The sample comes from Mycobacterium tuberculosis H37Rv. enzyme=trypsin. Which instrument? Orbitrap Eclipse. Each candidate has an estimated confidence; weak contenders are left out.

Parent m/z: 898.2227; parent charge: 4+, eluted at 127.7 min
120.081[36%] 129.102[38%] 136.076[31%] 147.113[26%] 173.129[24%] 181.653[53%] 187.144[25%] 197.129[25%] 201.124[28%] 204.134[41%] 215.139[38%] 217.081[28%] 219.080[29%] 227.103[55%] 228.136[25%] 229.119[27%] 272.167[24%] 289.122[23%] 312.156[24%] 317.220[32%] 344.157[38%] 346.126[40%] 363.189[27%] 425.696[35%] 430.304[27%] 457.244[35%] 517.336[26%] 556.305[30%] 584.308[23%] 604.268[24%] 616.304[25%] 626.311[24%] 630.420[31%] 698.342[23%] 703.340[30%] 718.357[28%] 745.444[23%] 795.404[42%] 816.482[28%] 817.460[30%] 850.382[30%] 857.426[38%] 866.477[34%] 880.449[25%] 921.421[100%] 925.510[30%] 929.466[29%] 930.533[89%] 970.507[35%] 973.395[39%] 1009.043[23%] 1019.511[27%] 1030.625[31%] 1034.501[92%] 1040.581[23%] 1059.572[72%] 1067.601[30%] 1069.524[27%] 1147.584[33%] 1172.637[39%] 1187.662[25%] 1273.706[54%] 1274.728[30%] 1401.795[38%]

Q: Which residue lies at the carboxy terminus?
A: Lysine (K).

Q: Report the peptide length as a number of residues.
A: 34 residues in total.

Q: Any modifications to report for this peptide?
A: Yes: oxidation on M3 and oxidation on M7.

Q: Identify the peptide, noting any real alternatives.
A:
1) KAM(+15.99)LQDM(+15.99)AILTGGQVISEEVGLTLENADLSLLGK | 99%

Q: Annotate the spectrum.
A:
| m/z | ion |
|---|---|
| 147.113 | y1 |
| 204.134 | y2 |
| 317.220 | y3 |
| 430.304 | y4 |
| 517.336 | y5 |
| 630.420 | y6 |
| 745.444 | y7 |
| 816.482 | y8 |
| 930.533 | y9 |
| 1059.572 | y10 |
| 1172.637 | y11 |
| 1273.706 | y12 |
| 703.340 | b6 |
| 850.382 | b7 |
| 425.696 | b7^2+ |
| 921.421 | b8 |
| 1034.501 | b9 |
| 1147.584 | b10 |
| 795.404 | b15^2+ |
| 129.102 | y1-H2O |
| 857.426 | b8-CH4SO |
| 970.507 | b9-CH4SO |
| 616.304 | b11-NH3^2+ |
| 173.129 | IS-CO internal |
| 187.144 | LT-CO internal |
| 197.129 | LT-H2O internal |
| 201.124 | IS internal |
| 215.139 | LT internal |
| 217.081 | SE internal |
| 219.080 | AM(+15.99) internal |
| 228.136 | QV internal |
| 229.119 | EV internal |
| 344.157 | TGGQ internal |
| 346.126 | SEE internal |

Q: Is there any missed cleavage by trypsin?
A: Yes, 1: after K1.